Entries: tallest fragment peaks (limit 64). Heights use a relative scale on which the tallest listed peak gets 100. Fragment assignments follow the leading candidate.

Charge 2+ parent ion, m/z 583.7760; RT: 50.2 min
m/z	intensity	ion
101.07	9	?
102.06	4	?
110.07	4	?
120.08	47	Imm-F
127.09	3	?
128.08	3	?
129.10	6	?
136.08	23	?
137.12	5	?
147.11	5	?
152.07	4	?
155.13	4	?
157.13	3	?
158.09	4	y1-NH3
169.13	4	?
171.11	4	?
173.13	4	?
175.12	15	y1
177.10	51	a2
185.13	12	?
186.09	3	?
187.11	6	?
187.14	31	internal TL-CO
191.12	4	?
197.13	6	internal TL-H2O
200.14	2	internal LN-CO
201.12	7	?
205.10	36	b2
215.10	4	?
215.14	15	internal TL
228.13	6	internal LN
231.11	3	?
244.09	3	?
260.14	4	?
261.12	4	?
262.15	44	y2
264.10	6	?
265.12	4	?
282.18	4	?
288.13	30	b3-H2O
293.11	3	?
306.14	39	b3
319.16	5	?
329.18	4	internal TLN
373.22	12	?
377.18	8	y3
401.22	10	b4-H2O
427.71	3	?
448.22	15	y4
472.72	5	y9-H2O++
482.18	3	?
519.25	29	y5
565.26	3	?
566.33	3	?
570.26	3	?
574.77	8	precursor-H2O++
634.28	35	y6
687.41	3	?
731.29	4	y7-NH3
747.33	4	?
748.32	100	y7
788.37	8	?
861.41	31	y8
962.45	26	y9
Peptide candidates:
- GFTLNDAAN[Deamidated]SR 99%
Calculated mass: 1165.5364 Da
Error: +0.9 ppm
Share of listed intensity explained: 75%
Backbone bonds with an ion: 9 of 10
Organism: Homo sapiens
Precursor neutral mass: 1165.537 Da
Order not shown by the fragments: G1-F2

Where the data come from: Sample organism: Homo sapiens. Sample details: material: cells; strain: 143B.TK- and its rho0 derivative (mixed); method: SILAC labelling, Q Exactive; silac mix: rho0 cells versus parental 143B.TK- cells. The proteins had been digested by trypsin. Peptides were fragmented with HCD.